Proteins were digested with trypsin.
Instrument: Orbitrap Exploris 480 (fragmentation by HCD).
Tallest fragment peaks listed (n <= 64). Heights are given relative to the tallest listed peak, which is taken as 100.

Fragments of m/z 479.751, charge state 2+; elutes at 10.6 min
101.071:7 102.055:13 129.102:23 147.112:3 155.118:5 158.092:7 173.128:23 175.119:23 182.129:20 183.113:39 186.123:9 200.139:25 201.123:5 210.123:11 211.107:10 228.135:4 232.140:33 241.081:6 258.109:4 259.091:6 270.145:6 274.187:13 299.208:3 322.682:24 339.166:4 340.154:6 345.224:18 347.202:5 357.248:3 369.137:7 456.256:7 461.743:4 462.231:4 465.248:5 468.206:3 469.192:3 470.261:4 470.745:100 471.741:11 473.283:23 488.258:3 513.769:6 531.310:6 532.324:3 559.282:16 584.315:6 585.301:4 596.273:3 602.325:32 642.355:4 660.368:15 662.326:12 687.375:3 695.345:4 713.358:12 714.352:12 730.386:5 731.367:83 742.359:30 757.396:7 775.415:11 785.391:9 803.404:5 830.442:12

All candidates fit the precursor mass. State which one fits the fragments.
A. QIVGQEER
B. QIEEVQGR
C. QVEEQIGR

(C)

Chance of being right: 99%
Explained peaks: a_1 = 101.071, immonium E = 102.055, y_1-NH3 = 158.092, y_1 = 175.119, a_2 = 200.139, b_2-H2O = 210.123, b_2-NH3 = 211.107, b_2 = 228.135, y_2 = 232.140, int. EE-H2O = 241.081, int. EQ = 258.109, int. EE = 259.091, b_3-H2O = 339.166, b_3-NH3 = 340.154, y_3 = 345.224, y_4-NH3 = 456.256, b_4-H2O = 468.206, b_4-NH3 = 469.192, prec-H2O(2+) = 470.745, y_4 = 473.283, y_5-H2O = 584.315, y_5-NH3 = 585.301, y_5 = 602.325, y_6-H2O = 713.358, y_6 = 731.367, y_7 = 830.442
Looks chimeric with: M[Oxidation]FDPNQKPDTAR (3+, m/z 479.23): y_3 = 347.202, y_4 = 462.231, y_5 = 559.282, y_6 = 687.375